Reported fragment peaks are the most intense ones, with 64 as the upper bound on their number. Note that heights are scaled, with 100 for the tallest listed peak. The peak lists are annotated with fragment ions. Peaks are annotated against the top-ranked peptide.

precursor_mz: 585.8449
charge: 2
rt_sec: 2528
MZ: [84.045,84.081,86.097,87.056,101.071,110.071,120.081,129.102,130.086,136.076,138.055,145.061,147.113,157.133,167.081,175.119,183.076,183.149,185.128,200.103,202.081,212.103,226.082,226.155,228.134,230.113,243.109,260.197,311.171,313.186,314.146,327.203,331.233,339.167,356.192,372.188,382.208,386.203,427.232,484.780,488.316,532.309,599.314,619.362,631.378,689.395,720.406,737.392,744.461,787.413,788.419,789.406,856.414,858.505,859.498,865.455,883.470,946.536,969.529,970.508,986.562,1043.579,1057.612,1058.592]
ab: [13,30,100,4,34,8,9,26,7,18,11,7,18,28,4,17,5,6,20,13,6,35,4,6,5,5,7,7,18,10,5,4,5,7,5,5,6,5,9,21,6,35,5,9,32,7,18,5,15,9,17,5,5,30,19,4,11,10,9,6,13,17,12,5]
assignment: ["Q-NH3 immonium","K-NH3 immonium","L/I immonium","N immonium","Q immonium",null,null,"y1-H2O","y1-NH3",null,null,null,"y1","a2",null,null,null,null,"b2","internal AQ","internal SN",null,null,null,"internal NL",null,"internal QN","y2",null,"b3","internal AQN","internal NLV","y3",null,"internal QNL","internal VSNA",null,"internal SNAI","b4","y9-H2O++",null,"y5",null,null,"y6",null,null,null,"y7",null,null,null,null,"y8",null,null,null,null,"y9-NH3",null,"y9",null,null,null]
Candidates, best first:
1. IAQNLVSNAIK, 99%
Mods: none; Formula: C51H91N15O16; Error: -1.3 ppm; Bond coverage: 8 of 10; Order taken from the database: I1-A2, S7-N8

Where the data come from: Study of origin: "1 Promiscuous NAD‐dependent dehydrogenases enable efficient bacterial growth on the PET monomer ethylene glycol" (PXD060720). The sample was obtained from Paracoccus denitrificans SD1. Sample details: material: cells. Cleavage enzyme: trypsin. Instrument used: Orbitrap Exploris 480. Fragmentation used: HCD.